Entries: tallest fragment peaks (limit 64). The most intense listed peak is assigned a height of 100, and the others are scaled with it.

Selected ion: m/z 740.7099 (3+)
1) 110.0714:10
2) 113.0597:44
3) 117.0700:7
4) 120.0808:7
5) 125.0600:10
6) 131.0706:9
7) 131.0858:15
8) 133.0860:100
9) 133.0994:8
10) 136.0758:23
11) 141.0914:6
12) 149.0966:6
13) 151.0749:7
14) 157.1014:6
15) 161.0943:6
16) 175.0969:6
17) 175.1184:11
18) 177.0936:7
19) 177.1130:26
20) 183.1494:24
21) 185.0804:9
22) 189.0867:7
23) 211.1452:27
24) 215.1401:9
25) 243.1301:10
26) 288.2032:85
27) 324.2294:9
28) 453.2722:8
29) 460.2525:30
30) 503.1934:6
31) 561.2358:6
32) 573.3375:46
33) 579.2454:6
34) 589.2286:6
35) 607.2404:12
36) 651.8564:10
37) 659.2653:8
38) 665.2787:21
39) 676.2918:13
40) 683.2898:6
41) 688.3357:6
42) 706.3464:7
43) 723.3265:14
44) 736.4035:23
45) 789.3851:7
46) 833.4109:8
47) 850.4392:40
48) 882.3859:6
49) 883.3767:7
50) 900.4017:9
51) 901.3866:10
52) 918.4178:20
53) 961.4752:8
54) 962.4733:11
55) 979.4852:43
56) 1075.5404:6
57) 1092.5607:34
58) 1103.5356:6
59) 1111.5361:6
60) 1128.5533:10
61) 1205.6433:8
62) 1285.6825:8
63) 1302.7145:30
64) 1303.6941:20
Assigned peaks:
imm. Y 136.08
a2 161.09
y1 175.12
int(PL-28) 183.15
b2 189.09
int(PL) 211.15
y2 288.20
int(PLL) 324.23
int(LEPL) 453.27
y4 460.25
y5 573.34
y11^2 651.86
b7-17 659.27
b7 676.29
y6 736.40
b8 789.39
y7-17 833.41
y7 850.44
b9-18 900.40
b9-17 901.39
b9 918.42
y8-18 961.48
y8-17 962.47
y8 979.49
y9-17 1075.54
y9 1092.56
b11-17 1111.54
b11 1128.55
y10 1205.64
y11-17 1285.68
y11 1302.71
Candidate peptides:
- TSTGTNNLEPLLENYIGDLR - 99%
Mods: none; Formula: C95H154N26O35; Theoretical neutral mass: 2219.1070 Da; Bond coverage: 13 of 19; Organism: Homo sapiens; Specificity: one end was not made by the enzyme; Residues the ladder does not order: T1-S2, T3-N7, G17-D18

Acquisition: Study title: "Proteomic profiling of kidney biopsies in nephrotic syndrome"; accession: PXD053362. Species sampled: Homo sapiens. Kidney biopsies from children and adults with idiopathic nephrotic syndrome, classified as minimal change disease or focal segmental glomerulosclerosis across three age groups, were laser-microdissected into glomeruli and tubulointerstitium and analysed by label-free proteomics. The aim was to find proteomic patterns related to histological pattern and age. Sample conditions: material: laser-microdissected kidney biopsy tissue (FFPE); clinical group: idiopathic nephrotic syndrome. The proteins underwent trypsin digestion. Fragmentation: HCD; instrument: Orbitrap Exploris 480.